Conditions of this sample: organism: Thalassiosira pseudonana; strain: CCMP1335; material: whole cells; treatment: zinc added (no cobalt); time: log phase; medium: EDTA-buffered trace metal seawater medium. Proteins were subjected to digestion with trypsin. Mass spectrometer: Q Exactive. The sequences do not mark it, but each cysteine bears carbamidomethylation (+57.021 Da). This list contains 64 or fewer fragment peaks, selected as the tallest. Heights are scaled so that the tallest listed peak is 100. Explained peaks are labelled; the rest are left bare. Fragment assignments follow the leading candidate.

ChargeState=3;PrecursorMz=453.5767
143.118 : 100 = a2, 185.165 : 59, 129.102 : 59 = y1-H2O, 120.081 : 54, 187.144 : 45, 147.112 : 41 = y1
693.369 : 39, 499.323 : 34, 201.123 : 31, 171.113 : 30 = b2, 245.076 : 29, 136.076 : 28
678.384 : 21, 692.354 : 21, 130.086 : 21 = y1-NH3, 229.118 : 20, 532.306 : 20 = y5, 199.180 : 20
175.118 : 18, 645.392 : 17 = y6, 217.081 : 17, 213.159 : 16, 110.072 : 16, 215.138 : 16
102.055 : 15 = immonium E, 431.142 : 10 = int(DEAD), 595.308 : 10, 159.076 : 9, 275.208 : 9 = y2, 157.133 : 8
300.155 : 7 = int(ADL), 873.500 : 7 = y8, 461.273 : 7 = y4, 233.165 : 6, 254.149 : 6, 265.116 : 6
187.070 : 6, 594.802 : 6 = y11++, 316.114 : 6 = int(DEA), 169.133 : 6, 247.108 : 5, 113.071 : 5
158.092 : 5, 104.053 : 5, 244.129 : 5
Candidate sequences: {"AVDEADLLAADKK": "high"}
Modifications: none | Molecular formula: C58H99N15O22 | Monoisotopic mass: 1357.7089 Da | Error: -0.5 ppm | Bonds covered: 7 of 12 | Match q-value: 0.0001 | Source protein: 60S subunit ribosomal protein L27 (Rpl27, B8CDJ9) | Measured neutral mass: 1357.708 Da